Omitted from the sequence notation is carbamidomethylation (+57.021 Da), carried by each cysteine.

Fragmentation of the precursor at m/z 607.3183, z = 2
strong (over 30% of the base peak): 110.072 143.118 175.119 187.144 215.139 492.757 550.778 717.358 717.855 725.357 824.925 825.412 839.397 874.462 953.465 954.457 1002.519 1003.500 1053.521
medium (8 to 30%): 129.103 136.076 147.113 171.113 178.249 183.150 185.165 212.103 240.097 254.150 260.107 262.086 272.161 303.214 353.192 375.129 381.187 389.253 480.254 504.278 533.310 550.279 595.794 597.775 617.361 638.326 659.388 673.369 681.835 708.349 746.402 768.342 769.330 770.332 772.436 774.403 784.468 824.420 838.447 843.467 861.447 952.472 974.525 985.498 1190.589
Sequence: LPCAVAQEVAR, 90%
Mods: only the fixed ones
Theoretical neutral mass: 1212.6285 Da
Cleavages seen: 6 of 10
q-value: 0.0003
Observed mass: 1212.622 Da
Order not fixed by the main ion series: A6-A10
Peak labels: [(175.119, "y1"), (183.150, "a2"), (550.778, "y10^2"), (673.369, "y6"), (772.436, "y7"), (843.467, "y8"), (985.498, "y9-H2O"), (1003.500, "y9")]
Apparently also in the isolation window: GITIATAHVEYETEKR, charge 3, m/z 606.65; its peaks: b2 171.113, b3 272.161, y2 303.214, y6 825.412, y7 954.457, y8 1053.521, y9 1190.589

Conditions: The sample was sourced from Moorella thermoacetica ATCC 39073. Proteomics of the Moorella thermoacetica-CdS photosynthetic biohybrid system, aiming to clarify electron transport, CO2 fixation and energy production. Recorded for this sample: strain: ATCC 39073. Protease used: trypsin. The mass spectrometer used was Orbitrap Fusion Lumos, with HCD as the fragmentation method.